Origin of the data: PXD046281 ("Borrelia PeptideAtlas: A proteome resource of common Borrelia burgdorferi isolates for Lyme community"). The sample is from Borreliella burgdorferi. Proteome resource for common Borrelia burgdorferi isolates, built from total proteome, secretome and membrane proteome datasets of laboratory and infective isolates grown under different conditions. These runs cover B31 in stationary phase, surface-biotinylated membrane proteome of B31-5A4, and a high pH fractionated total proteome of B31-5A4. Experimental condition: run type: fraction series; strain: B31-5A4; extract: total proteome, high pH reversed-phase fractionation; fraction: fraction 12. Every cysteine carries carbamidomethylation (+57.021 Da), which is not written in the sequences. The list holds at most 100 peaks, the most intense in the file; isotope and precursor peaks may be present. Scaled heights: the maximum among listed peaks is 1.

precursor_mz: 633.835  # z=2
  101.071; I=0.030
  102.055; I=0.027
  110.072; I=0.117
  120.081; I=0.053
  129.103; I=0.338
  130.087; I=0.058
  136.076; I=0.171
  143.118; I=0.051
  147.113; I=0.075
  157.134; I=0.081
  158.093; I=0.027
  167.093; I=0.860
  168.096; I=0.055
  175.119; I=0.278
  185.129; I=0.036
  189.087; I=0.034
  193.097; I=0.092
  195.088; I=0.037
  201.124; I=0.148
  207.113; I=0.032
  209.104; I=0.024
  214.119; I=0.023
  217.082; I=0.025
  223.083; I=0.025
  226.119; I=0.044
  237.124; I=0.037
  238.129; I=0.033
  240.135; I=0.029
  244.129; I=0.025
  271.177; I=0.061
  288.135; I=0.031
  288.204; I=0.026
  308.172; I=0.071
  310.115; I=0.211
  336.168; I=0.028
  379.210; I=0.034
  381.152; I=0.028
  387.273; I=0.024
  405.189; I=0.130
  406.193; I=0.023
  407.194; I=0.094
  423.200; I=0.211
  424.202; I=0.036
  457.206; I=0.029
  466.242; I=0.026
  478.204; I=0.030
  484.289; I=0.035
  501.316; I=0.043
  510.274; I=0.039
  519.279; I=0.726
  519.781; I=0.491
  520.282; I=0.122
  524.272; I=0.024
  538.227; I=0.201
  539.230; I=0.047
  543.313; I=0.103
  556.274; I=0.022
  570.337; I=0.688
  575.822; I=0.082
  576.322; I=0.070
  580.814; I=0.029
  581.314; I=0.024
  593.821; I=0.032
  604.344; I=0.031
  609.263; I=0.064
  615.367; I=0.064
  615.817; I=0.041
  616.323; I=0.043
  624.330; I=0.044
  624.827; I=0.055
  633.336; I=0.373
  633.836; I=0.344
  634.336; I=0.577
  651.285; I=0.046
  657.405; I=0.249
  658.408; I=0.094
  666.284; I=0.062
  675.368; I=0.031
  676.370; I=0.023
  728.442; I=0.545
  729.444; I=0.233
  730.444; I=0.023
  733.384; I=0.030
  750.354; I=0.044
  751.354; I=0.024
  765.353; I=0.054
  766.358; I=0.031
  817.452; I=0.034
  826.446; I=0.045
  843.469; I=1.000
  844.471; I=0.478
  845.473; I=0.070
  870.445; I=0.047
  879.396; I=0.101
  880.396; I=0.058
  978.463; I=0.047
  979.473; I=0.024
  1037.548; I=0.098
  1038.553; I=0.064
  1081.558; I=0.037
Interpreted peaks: nothing assigned
Leading candidate: unknown
Measured neutral mass: 1265.655 Da